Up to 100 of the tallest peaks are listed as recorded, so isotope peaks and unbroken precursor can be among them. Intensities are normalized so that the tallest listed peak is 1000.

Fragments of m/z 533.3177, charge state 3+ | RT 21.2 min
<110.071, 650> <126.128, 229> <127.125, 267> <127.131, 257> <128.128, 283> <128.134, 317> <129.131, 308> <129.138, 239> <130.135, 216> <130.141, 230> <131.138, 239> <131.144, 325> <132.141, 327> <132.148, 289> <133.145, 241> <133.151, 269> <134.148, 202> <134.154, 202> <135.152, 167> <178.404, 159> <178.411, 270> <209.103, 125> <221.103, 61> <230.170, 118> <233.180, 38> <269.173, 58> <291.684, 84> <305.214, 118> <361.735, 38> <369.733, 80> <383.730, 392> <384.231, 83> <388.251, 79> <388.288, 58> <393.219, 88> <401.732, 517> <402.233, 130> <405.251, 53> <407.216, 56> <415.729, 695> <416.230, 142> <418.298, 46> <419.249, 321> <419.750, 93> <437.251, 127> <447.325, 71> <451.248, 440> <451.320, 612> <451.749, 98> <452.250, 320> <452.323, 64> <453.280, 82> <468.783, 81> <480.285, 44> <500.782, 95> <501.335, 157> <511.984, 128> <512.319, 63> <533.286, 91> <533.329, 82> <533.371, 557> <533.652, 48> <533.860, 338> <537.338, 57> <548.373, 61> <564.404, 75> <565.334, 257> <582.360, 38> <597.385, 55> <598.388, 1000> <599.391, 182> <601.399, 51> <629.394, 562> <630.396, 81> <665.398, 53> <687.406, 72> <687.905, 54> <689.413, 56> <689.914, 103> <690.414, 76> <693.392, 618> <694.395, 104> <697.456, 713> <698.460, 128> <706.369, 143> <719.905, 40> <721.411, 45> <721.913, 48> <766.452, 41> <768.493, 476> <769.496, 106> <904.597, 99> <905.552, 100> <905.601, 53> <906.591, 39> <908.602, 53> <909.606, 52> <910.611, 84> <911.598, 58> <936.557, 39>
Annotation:
y1 451.320
y2 598.388
y3 697.456
y4 768.493
y5 905.552
y5++ 453.280
b2 565.334
b3 693.392
b4++ 415.729
b5++ 451.248
b6++ 500.782
b2-CH4SO 501.335
b3-CH4SO 629.394
b4-CH4SO 766.452
b4-NH3++ 407.216
b6-CH4SO 936.557
a2 537.338
a3 665.398
prec-CH4SO+++ 511.984
internal HA 209.103
Imm-H 110.071
whole tag 305.214
reporter ion 126.128
reporter ion 127.125
reporter ion 127.131
reporter ion 128.128
reporter ion 128.134
reporter ion 129.131
reporter ion 129.138
reporter ion 130.135
reporter ion 130.141
reporter ion 131.138
reporter ion 131.144
reporter ion 132.141
reporter ion 132.148
reporter ion 133.145
reporter ion 133.151
reporter ion 134.148
reporter ion 134.154
reporter ion 135.152
b4++ isotope 416.230
b5++ isotope 451.749
y1 isotope 452.323
prec-CH4SO+++ isotope 512.319
y2 isotope 599.391
b3-CH4SO isotope 630.396
b3 isotope 694.395
y3 isotope 698.460
y4 isotope 769.496
Rank 1: (tmtpro)-M(ox)IQHAVFK(tmtpro)
Reliability: firm
Other contenders: none
Mods: a TMTpro tag on the N-terminus, oxidation on M1 and a TMTpro tag on K8
Bonds covered: 6 of 7
Order not shown by the fragments: M1-I2

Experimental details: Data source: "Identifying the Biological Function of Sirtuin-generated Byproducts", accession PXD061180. Material from Homo sapiens was analysed. Conditions of this sample: strain: HCT116; material: cell lysate; extract: soluble fraction after 48-58 °C heat gradient; multiplexed treatments: water control, O-acetyl-ADP-ribose, ADP-ribose, nicotinamide, NAD, AMP (1 mM each). Protein digestion was performed with trypsin. MS instrument: Orbitrap Fusion Lumos | fragmentation: HCD.